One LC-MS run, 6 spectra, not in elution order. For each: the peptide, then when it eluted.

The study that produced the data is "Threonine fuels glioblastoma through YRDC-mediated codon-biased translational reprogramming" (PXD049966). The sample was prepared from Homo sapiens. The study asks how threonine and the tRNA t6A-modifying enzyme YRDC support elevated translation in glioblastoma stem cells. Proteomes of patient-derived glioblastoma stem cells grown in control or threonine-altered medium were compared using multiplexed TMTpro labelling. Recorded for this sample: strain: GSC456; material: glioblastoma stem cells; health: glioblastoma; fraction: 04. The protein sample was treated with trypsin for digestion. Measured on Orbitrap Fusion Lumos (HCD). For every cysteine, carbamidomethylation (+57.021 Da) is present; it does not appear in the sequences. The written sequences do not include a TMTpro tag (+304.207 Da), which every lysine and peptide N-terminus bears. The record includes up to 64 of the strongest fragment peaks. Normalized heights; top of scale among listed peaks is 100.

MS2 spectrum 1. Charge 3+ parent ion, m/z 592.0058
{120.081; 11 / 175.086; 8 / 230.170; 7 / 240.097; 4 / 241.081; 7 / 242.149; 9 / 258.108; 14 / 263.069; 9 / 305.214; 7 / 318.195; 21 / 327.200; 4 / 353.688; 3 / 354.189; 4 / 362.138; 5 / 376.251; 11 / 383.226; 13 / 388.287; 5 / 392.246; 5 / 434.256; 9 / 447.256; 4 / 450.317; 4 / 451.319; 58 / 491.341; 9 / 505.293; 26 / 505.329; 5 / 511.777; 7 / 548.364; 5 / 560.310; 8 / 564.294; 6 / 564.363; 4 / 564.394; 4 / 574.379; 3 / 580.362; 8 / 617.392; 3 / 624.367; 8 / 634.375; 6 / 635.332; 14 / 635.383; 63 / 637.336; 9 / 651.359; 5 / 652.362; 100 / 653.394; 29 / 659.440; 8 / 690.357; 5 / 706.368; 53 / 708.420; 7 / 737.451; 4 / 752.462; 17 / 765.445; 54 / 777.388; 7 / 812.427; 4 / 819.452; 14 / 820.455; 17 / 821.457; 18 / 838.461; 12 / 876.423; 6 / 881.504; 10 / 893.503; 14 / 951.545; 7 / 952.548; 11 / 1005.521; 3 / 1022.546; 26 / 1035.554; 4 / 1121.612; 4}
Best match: EAFLQEVW[+15.9949]K [90%]
Peak annotations: [(120.081, "F immonium"), (240.097, "internal QE-H2O"), (242.149, "internal LQ"), (258.108, "internal QE"), (305.214, "tag ion"), (327.200, "y2 2+"), (434.256, "b1"), (451.319, "y1"), (505.293, "b2"), (624.367, "a3"), (635.383, "y2-H2O"), (652.362, "b3"), (653.394, "y2"), (737.451, "a4"), (752.462, "y3"), (765.445, "b4"), (881.504, "y4"), (893.503, "b5"), (1005.521, "b6-NH3"), (1022.546, "b6"), (1121.612, "b7")]
RT (min): 102.6

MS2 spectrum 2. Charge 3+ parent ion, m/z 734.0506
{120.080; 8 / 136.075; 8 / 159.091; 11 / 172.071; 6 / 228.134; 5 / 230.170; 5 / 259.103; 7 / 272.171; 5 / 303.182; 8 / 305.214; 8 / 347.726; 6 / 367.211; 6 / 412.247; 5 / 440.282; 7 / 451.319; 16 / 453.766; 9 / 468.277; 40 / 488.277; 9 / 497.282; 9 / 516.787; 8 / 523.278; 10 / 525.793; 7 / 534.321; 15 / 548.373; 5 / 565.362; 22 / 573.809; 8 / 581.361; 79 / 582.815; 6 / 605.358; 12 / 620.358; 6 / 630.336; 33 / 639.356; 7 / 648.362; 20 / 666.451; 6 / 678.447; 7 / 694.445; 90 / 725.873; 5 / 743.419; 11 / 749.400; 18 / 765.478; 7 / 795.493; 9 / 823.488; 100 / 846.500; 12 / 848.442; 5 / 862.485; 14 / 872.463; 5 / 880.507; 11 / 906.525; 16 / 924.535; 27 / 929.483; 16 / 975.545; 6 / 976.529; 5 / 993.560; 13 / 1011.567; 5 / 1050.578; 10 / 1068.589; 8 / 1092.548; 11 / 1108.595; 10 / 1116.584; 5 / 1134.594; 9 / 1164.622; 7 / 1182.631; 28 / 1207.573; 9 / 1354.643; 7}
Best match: TQAQIFDYGEIPNFPR [99%]
Peak annotations: [(120.080, "F immonium"), (136.075, "Y immonium"), (272.171, "y2"), (305.214, "tag ion"), (534.321, "b2"), (605.358, "b3"), (630.336, "y5"), (743.419, "y6"), (846.500, "b5"), (872.463, "y7"), (929.483, "y8"), (993.560, "b6"), (1092.548, "y9"), (1108.595, "b7"), (1207.573, "y10"), (1354.643, "y11")]
RT (min): 111.4

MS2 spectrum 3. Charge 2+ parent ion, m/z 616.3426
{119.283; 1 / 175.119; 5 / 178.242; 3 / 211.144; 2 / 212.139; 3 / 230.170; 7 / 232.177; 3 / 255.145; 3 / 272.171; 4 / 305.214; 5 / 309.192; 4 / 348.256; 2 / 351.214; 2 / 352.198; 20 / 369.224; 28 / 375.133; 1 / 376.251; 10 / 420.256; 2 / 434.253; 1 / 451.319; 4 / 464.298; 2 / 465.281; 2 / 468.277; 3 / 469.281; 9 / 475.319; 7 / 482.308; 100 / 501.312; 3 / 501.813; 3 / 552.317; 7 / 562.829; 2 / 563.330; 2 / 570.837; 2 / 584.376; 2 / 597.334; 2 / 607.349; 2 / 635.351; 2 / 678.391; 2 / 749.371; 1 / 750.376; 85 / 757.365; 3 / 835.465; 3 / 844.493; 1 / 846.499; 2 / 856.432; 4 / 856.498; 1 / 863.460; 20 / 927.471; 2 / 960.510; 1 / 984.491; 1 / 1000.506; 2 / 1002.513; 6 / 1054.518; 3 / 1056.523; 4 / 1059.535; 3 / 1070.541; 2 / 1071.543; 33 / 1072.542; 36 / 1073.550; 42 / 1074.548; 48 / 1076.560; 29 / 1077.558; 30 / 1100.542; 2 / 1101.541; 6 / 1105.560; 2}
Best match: AVCDIPPR [99%]
Peak annotations: [(175.119, "y1"), (211.144, "internal IP"), (255.145, "y2-NH3"), (272.171, "y2"), (305.214, "tag ion"), (348.256, "a1"), (351.214, "y3-H2O"), (352.198, "y3-NH3"), (369.224, "y3"), (375.133, "internal VCD"), (376.251, "b1"), (464.298, "y4-H2O"), (465.281, "y4-NH3"), (475.319, "b2"), (482.308, "y4"), (597.334, "y5"), (635.351, "b3"), (750.376, "b4"), (757.365, "y6"), (835.465, "a5"), (856.432, "y7"), (863.460, "b5"), (960.510, "b6")]
RT (min): 52.0

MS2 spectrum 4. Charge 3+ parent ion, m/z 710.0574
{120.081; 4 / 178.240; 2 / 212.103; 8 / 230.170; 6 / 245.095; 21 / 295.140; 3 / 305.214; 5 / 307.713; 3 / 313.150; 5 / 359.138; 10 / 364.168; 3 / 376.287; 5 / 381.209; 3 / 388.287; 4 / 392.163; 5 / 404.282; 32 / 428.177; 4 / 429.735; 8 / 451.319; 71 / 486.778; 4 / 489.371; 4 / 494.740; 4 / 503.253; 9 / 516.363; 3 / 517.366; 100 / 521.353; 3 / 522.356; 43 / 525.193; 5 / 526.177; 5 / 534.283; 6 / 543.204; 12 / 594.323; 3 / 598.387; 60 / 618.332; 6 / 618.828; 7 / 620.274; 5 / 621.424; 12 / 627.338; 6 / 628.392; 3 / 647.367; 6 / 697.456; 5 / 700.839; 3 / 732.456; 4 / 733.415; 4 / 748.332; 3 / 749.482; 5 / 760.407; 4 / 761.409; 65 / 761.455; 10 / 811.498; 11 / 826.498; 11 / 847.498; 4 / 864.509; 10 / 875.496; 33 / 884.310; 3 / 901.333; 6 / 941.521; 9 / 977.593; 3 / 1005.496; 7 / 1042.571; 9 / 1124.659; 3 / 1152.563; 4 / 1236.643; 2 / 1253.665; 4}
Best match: VIPM[+15.9949]NPNTDDLFK [99%]
Peak annotations: [(120.081, "F immonium"), (212.103, "internal NP"), (245.095, "internal PM[+15.9949]"), (295.140, "internal PNT-H2O"), (305.214, "tag ion"), (313.150, "internal PNT"), (359.138, "internal PM[+15.9949]N"), (376.287, "a1"), (404.282, "b1"), (428.177, "internal PNTD"), (451.319, "y1"), (489.371, "a2"), (517.366, "b2"), (543.204, "internal PNTDD"), (598.387, "y2"), (618.332, "y8-H2O 2+"), (618.828, "y8-NH3 2+"), (627.338, "y8 2+"), (697.456, "b4-CH4SO"), (761.455, "b4"), (811.498, "b5-CH4SO"), (826.498, "y4"), (847.498, "a5"), (875.496, "b5"), (941.521, "y5"), (1042.571, "y6"), (1236.643, "y8-NH3"), (1253.665, "y8")]
RT (min): 99.5

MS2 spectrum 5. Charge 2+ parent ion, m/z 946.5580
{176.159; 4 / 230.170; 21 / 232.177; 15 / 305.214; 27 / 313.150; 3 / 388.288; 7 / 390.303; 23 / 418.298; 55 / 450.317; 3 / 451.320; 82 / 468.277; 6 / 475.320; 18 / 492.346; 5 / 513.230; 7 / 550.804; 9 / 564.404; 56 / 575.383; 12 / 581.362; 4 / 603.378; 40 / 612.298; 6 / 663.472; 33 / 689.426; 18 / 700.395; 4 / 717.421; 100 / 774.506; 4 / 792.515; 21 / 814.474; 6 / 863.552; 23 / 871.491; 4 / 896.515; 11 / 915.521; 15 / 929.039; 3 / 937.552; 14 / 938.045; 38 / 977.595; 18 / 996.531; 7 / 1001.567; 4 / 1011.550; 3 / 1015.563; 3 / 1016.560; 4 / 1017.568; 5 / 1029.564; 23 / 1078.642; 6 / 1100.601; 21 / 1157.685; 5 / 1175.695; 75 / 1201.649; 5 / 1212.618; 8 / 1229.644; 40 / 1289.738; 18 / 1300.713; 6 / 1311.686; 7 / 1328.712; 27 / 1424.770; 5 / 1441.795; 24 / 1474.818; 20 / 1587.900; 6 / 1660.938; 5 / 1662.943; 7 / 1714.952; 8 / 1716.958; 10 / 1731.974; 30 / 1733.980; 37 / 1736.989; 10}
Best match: LGQNPTNAEVLK [99%]
Peak annotations: [(305.214, "tag ion"), (313.150, "internal NPT"), (390.303, "a1"), (418.298, "b1"), (451.320, "y1"), (475.320, "b2"), (513.230, "internal PTNAE"), (564.404, "y2"), (575.383, "a3"), (603.378, "b3"), (612.298, "internal PTNAEV"), (663.472, "y3"), (689.426, "a4"), (700.395, "b4-NH3"), (717.421, "b4"), (774.506, "y4-H2O"), (792.515, "y4"), (814.474, "b5"), (863.552, "y5"), (915.521, "b6"), (937.552, "p-H2O 2+"), (938.045, "p-NH3 2+"), (977.595, "y6"), (1001.567, "a7"), (1011.550, "b7-H2O"), (1029.564, "b7"), (1078.642, "y7"), (1100.601, "b8"), (1157.685, "y8-H2O"), (1175.695, "y8"), (1201.649, "a9"), (1212.618, "b9-NH3"), (1229.644, "b9"), (1289.738, "y9"), (1300.713, "a10"), (1311.686, "b10-NH3"), (1328.712, "b10"), (1424.770, "b11-NH3"), (1441.795, "b11"), (1474.818, "y11")]
RT (min): 75.4

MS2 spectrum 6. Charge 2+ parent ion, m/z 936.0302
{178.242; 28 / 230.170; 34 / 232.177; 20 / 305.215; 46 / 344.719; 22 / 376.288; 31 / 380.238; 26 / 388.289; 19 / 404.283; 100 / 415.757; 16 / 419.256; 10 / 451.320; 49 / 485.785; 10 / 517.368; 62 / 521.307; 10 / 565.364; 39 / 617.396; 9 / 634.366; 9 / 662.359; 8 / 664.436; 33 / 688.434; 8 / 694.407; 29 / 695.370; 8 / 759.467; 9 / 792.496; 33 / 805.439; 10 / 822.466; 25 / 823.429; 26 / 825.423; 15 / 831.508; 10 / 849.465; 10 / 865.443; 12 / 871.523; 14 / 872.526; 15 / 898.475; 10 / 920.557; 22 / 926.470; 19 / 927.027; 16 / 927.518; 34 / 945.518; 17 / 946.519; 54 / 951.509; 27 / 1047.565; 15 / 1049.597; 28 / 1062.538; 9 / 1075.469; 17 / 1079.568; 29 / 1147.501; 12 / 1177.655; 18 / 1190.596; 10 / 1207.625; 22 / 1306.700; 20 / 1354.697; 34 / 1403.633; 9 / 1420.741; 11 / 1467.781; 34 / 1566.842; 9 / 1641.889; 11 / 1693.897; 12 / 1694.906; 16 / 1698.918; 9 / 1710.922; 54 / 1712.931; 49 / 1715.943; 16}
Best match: VIFQQEQENK [99%]
Peak annotations: [(305.215, "tag ion"), (376.288, "a1"), (404.283, "b1"), (451.320, "y1"), (517.368, "b2"), (565.364, "y2"), (664.436, "b3"), (694.407, "y3"), (792.496, "b4"), (805.439, "y4-NH3"), (822.466, "y4"), (920.557, "b5"), (927.027, "p-H2O 2+"), (927.518, "p-NH3 2+"), (951.509, "y5"), (1049.597, "b6"), (1062.538, "y6-NH3"), (1079.568, "y6"), (1177.655, "b7"), (1190.596, "y7-NH3"), (1207.625, "y7"), (1306.700, "b8"), (1354.697, "y8"), (1420.741, "b9"), (1467.781, "y9")]
RT (min): 72.5